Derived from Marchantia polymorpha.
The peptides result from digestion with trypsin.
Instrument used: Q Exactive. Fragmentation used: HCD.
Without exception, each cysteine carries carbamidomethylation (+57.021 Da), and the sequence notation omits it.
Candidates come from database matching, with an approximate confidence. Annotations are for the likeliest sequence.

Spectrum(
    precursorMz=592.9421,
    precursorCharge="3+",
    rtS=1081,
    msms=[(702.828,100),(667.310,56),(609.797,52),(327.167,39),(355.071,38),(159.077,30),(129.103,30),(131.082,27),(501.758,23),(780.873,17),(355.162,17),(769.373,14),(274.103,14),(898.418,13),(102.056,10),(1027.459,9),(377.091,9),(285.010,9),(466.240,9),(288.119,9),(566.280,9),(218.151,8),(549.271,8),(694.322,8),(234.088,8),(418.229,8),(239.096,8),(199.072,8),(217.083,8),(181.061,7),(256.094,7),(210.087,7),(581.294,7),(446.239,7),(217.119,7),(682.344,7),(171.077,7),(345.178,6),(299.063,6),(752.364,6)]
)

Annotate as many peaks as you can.
446.239 = y4, 466.240 = y9^2+, 501.758 = y10^2+ +A, 566.280 = y11^2+ +E, 609.797 = y12^2+ +S, 667.310 = y13^2+ +D, 702.828 = y14^2+ +A, 752.364 = y15^2+ +V, 780.873 = y16^2+ +G, 217.083 = b2 +ES, 274.103 = b3 +G, 694.322 = y14-NH3^2+, 199.072 = b2-H2O, 256.094 = b3-H2O, 355.162 = b4-H2O, 102.056 = a1, 288.119 = int SEA

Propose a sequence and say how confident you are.
ESGVADSEAGSNARPSSR, confident

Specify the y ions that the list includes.
y4, y9, y10, y11, y12, y13, y14, y15 and y16.

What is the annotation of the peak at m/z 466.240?
Identity of m/z 466.240: y9^2+ - the last 9 residues (GSNARPSSR), charge 2+.